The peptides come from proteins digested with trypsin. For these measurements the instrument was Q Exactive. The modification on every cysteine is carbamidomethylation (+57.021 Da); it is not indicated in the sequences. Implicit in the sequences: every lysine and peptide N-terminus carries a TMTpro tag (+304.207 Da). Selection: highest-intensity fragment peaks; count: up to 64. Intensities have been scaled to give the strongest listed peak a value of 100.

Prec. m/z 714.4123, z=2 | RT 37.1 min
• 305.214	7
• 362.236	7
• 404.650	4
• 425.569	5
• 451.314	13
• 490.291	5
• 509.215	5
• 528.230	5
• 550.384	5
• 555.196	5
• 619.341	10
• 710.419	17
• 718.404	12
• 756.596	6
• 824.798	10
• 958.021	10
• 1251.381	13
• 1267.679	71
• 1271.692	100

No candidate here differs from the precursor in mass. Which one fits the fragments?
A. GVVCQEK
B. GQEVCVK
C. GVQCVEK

B, GQEVCVK.

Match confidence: high
Annotation: 710.42 y3, 451.31 y1, 718.40 b4, 619.34 b3, 305.21 cleaved tag, 362.24 b1, 490.29 b2, 550.38 y2